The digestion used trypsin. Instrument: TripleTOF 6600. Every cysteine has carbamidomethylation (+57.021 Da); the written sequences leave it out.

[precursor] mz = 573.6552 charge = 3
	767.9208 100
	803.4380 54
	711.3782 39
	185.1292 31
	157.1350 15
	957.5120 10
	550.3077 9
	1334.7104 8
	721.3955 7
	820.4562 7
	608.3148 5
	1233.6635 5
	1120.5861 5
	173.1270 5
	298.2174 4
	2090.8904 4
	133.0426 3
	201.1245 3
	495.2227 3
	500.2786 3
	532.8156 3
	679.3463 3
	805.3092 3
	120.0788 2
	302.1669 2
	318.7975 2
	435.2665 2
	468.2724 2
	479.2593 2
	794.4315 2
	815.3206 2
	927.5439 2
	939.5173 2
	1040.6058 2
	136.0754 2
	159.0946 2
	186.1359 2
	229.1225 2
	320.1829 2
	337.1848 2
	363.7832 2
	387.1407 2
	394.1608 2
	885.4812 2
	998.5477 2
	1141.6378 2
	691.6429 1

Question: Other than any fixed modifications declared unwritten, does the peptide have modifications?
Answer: No modification to report.

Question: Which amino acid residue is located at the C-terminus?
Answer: K = lysine.

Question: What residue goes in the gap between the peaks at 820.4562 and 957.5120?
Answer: Spacing 137.0558 -> histidine (H), residue mass 137.0589.

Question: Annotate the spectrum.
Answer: y4 (495.2227); y5 +L (608.3148); y6 +L (721.3955); y7 +V (820.4562); y8 +H (957.5120); y8^2 (479.2593); y9 +Y (1120.5861); y10 +L (1233.6635); y11 +T (1334.7104); y12^2 +S (711.3782); y13^2 +L (767.9208); y14^2 +A (803.4380); b2 +IA (185.1292); b3 +L (298.2174); b9 (998.5477); y8-H2O (939.5173); y14-H2O^2 (794.4315); b5-H2O (468.2724); a2 (157.1350); internal LS-CO (173.1270); internal LS (201.1245); immonium C(cam) (133.0426); immonium Y (136.0754)

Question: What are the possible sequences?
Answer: IALSTLYHVLLTSCK
P(correct): 99%
Could also be: none